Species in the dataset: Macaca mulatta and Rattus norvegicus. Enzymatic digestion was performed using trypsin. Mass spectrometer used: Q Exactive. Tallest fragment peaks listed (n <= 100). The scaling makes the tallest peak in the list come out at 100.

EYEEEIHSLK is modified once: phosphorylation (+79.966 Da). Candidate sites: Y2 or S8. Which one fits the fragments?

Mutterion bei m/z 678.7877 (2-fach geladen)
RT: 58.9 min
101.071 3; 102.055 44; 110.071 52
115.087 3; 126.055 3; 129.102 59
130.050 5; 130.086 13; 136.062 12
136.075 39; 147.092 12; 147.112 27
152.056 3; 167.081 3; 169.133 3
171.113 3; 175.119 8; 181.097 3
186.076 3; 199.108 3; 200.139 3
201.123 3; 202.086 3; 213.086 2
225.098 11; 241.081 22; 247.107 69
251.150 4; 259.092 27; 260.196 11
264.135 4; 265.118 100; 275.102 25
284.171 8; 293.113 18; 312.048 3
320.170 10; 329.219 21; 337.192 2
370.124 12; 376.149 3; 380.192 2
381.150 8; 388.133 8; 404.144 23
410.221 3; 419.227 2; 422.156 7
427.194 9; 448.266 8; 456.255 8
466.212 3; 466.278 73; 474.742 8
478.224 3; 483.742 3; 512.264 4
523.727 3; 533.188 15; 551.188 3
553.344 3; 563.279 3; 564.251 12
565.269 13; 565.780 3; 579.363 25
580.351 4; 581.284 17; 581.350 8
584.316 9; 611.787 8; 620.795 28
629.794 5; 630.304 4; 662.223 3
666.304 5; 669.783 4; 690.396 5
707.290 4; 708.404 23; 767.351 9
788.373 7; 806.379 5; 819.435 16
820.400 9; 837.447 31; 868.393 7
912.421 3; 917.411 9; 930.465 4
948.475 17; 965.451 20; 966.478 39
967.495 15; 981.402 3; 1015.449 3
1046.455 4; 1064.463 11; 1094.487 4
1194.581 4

S8 is the site: EYEEEIHS[Phospho]LK. Fits S8, not Y2: b_2 at 293.113, y_4 at 564.251 and y_8 at 1064.463.

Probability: 99%
Matched peaks: 147.112 [y_1]; 260.196 [y_2]; 427.194 [y_3]; 564.251 [y_4]; 806.379 [y_6]; 1064.463 [y_8]; 293.113 [b_2]; 422.156 [b_3]; 129.102 [y_1-18]; 130.086 [y_1-17]; 329.219 [y_3-98]; 466.278 [y_4-98]; 579.363 [y_5-98]; 708.404 [y_6-98]; 788.373 [y_6-18]; 837.447 [y_7-98]; 917.411 [y_7-18]; 419.227 [y_7-98^2+]; 966.478 [y_8-98]; 1046.455 [y_8-18]; 523.727 [y_8-18^2+]; 275.102 [b_2-18]; 404.144 [b_3-18]; 533.188 [b_4-18]; 662.223 [b_5-18]; 102.055 [a_1]; 265.118 [a_2]; 629.794 [prec-98^2+]; 669.783 [prec-18^2+]; 241.081 [int(EE-18)]; 251.150 [int(IH)]; 259.092 [int(EE)]; 370.124 [int(EEE-18)]; 380.192 [int(EIH)]; 388.133 [int(EEE)]; 110.071 [immonium H]; 136.075 [immonium Y]